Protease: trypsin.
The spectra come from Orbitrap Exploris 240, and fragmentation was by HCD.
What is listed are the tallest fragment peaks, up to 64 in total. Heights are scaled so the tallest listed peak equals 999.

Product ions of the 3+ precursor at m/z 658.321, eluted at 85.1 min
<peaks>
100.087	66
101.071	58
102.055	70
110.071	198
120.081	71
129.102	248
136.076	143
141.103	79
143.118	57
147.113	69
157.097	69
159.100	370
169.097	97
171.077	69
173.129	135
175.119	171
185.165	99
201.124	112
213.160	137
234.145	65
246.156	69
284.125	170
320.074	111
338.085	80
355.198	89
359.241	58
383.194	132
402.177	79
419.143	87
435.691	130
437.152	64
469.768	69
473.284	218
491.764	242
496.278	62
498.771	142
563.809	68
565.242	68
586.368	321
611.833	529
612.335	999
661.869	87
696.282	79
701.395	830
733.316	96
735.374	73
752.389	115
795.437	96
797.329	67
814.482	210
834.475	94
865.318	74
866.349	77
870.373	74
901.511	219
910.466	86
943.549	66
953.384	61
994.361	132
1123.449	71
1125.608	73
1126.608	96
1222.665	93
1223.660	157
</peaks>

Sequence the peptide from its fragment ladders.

With m/z 658.321 and charge 3+, the precursor has a neutral mass of 1971.941 Da.

The y ladder begins at 19.018 (water plus a proton) and is read from the C-terminus:
y1 175.119: +156.101 = R
y2 246.156: +71.037 = A
y3 359.241: +113.085 = L/I
y4 473.284: +114.043 = N
y5 586.368: +113.084 = L/I
y6 701.395: +115.027 = D
y7 814.482: +113.087 = L/I
y8 901.511: +87.029 = S
Final y -> MH+: 1071.44 = an unresolved gap

b ions in order from the N-terminus, measured from a proton (1.007):
b(n) 402.177: +401.170 = an unresolved gap
b(n) 565.242: +163.065 = Y
b(n) 696.282: +131.040 = M
b(n) 797.329: +101.047 = T

Between the cleavages of b 797.329 and y 901.511, by the precursor mass: 275.12 = possibly F + Q, or K + M(+15.99) (order not shown)

Together the steps give [401.170]YMT[275.12]SLDLNLAR, with each open stretch written as its mass. Read L as L or I.

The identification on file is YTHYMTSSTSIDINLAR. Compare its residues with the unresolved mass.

- YTH: calculated 401.170, observed 401.170
- SST: calculated 275.112, observed 275.12
Calculated mass 1971.936 Da; observed 1971.941 Da.

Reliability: high, 99%
Assigned peaks:
175.119 → y1
246.156 → y2
359.241 → y3
473.284 → y4
586.368 → y5
701.395 → y6
814.482 → y7
901.511 → y8
402.177 → b3
565.242 → b4
696.282 → b5
797.329 → b6
866.349 → b7-H2O
953.384 → b8-H2O
110.071 → imm H
136.076 → imm Y